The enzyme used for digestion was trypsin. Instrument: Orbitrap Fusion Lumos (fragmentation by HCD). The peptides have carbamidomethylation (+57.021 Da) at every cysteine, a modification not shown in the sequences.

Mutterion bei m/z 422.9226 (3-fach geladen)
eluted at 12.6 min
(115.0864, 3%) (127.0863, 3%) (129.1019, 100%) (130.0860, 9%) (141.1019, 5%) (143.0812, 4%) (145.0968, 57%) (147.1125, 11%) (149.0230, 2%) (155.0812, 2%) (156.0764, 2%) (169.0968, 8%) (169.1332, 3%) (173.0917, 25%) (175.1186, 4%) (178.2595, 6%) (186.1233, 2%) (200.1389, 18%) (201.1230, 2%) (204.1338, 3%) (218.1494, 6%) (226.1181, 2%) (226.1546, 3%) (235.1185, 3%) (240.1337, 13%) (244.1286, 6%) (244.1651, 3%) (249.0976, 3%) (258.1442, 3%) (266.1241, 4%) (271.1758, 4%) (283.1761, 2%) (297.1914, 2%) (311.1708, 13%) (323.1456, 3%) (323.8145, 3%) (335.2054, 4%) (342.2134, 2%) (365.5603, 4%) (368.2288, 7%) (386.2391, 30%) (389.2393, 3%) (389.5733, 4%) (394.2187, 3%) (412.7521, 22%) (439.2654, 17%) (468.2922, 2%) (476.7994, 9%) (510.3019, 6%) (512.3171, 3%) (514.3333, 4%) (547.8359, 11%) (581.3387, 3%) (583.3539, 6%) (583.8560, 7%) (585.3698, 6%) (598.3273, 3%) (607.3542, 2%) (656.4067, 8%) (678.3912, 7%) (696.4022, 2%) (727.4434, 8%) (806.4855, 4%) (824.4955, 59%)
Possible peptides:
1. TAAAKPAAAKPAAK | 0.99
Modifications: none
Theoretical neutral mass: 1265.7456 Da
Bonds covered: 13 of 13
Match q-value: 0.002
Residues whose order the peaks leave open: none
Identified fragments: y1 (147.1125), y2 (218.1494), y3++ (145.0968), y4 (386.2391), y5 (514.3333), y6 (585.3698), y7 (656.4067), y8 (727.4434), y9 (824.4955), y9++ (412.7521), y10++ (476.7994), y11++ (512.3171), y12++ (547.8359), y12+++ (365.5603), y13++ (583.3539), y13+++ (389.2393), b2 (173.0917), b3 (244.1286), y1-H2O (129.1019), y1-NH3 (130.0860), y2-H2O (200.1389), y2-NH3 (201.1230), y3-H2O (271.1758), y4-H2O (368.2288), b2-H2O (155.0812), b3-H2O (226.1181), int. AA-CO (115.0864), int. PA-CO (141.1019), int. AA (143.0812), int. PA (169.0968), int. KP (226.1546), int. PAA (240.1337), int. AKP (297.1914), int. PAAA (311.1708), int. AAAK (342.2134), int. PAAAK (439.2654), y13+++ 13C (389.5733), y13++ 13C (583.8560)